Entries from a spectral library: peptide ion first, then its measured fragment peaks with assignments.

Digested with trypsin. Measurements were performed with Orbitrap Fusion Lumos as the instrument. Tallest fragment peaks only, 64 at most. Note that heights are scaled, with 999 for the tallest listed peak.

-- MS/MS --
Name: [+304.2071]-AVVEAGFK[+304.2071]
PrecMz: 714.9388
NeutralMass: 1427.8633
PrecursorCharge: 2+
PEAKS
  226.813,134
  226.829,130
  230.169,208
  232.177,26
  233.186,32
  290.185,18
  305.214,180 <intact tag>
  348.256,109 <a1>
  376.251,558 <b1>
  388.287,42
  447.325,80 <a2>
  451.320,374 <y1>
  474.321,15
  475.320,489 <b2>
  477.015,19
  497.283,18
  500.291,39
  508.339,17
  546.393,54 <a3>
  567.312,24
  569.320,21
  571.329,27
  574.388,393 <b3>
  598.387,157 <y2>
  600.357,15
  647.344,15
  655.409,409 <y3>
  675.434,53 <a4>
  682.916,45
  700.373,37
  703.431,404 <b4>
  705.933,48 <precursor-H2O²⁺>
  726.446,362 <y4>
  745.340,34
  774.467,285 <b5>
  799.439,33
  831.488,205 <b6>
  837.477,58 <y5-H2O>
  855.489,313 <y5>
  896.510,17
  898.513,16
  932.543,20
  950.560,73 <a7>
  954.557,258 <y6>
  969.538,18
  978.558,165 <b7>
  996.566,29
  1038.563,16
  1044.585,17
  1045.587,18
  1053.625,194 <y7>
  1065.569,20
  1106.602,20
  1120.635,21
  1124.672,110
  1196.697,32
  1197.706,33
  1199.707,88
  1256.723,44
  1267.738,342
  1269.732,313
  1271.743,363
  1273.750,999
  1302.741,17
Match probability: 99%

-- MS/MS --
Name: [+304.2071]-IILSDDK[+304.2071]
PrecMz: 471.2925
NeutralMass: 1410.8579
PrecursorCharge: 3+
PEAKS
  110.071,198
  194.117,131
  218.607,58
  226.815,568
  226.831,309
  230.169,71
  232.200,65
  232.581,84
  245.009,62
  248.219,61
  260.054,62
  285.700,60
  305.214,227 <intact tag>
  341.212,57
  390.303,83 <a1>
  418.297,599 <b1>
  433.274,192
  451.319,999 <y1>
  453.170,174
  468.580,86
  477.910,84
  508.339,83
  528.838,71
  531.382,613 <b2>
  534.320,114
  554.796,130
  564.405,188
  566.346,179 <y2>
  613.821,74
  644.465,189 <b3>
  648.336,93
  661.382,189
  677.377,90
  681.374,94 <y3>
  732.419,180
  748.407,96
  768.403,141 <y4>
  1032.168,69
  1167.352,80
Match probability: 99%